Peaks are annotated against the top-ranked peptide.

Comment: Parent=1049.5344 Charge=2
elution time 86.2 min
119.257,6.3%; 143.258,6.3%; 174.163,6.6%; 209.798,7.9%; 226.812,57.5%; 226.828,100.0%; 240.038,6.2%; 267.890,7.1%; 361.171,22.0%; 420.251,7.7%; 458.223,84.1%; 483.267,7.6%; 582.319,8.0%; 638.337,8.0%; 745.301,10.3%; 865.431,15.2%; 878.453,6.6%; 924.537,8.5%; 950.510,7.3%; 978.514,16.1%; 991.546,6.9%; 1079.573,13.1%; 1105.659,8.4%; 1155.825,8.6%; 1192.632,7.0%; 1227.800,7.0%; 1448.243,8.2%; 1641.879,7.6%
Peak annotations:
361.171,y4
458.223,y5
582.319,b2
865.431,b5
978.514,b6
1079.573,b7
1192.632,b8
Sequence: [TMTpro]-YNGPELTLTAFEPPASS, 90%
Modified residues: a TMTpro tag on the N-terminus
Molecular formula: C89[13C]7H145N19[15N]2O31
Precursor mass error: -2.3 ppm
Bonds covered: 7 of 16
Order not shown by the fragments: Y1-N2, G3-E5, T9-E12, P14-S17

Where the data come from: Digest: trypsin. Instrument = Orbitrap Fusion Lumos.